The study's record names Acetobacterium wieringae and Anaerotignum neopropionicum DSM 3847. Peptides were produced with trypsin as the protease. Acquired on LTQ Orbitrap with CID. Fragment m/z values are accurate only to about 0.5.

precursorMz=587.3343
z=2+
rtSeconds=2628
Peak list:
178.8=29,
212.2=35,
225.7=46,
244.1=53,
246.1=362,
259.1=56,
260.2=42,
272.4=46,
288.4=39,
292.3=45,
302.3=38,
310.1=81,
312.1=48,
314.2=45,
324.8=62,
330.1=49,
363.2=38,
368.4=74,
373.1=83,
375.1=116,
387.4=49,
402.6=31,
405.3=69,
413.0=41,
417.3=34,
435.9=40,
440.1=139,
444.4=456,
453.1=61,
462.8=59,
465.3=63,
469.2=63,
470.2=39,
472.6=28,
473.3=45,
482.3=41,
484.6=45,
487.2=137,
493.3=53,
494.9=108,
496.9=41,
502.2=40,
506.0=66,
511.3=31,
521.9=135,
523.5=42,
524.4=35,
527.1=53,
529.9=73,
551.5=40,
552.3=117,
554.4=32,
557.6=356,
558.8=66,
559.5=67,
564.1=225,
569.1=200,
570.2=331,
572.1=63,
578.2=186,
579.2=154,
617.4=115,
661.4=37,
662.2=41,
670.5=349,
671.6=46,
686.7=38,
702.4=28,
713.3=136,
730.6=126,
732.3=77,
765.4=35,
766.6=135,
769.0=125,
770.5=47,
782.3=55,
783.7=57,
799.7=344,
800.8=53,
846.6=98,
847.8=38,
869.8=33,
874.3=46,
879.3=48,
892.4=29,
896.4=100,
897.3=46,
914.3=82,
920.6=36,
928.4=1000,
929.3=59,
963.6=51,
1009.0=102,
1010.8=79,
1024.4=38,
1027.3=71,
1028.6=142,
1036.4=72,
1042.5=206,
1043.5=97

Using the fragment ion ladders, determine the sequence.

The precursor has m/z 587.3343 and charge 2+, which gives a neutral mass of 1172.654 Da.

We read the y series from the C-terminus, starting from water plus a proton (19.018):
y(n) 373.1: +354.1 = a gap, left open
y(n) 444.4: +71.3 = A
y(n) 557.6: +113.2 = L/I
y(n) 670.5: +112.9 = L/I
y(n) 799.7: +129.2 = E
y(n) 928.4: +128.7 = E
y(n) 1042.5: +114.1 = N
Difference between MH+ and the last y ion: 131.2 = M

b series, N-terminal end first, starting from the mass of a proton (1.007):
b2 246.1: +245.1 = a gap that fits M + N (order open)
b3 375.1: +129.0 = E
b5 617.4: +242.3 = a gap that fits E + L/I, or K/Q + N (order open)
b(n) 914.3: +296.9 = a gap that fits C(+57.02) + H (order open)
MH+ - H2O - last b ion: 241.4 = a gap that fits K/Q + L/I (order open)

b 914.3 plus y 373.1 differs from the neutral mass plus two protons by 112.7 = L/I

Sequence with mass gaps: MNEELLAL<241.4>. L = Leu or Ile.

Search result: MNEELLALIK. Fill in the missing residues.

241.4: IK, 241.179 by calculation
Peptide mass: 1172.647 Da (calculated).

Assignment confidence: near certain, 99%
Identified fragments: 246.1: b2 | 373.1: y3 | 375.1: b3 | 444.4: y4 | 487.2: b4-NH3 | 521.9: y9++ | 557.6: y5 | 578.2: precursor-H2O++ | 617.4: b5 | 670.5: y6 | 671.6: y6 iso1 | 713.3: b6-NH3 | 799.7: y7 | 800.8: y7 iso1 | 896.4: b8-H2O | 897.3: b8-H2O iso1 | 914.3: b8 | 928.4: y8 | 929.3: y8 iso1 | 1042.5: y9 | 1043.5: y9 iso1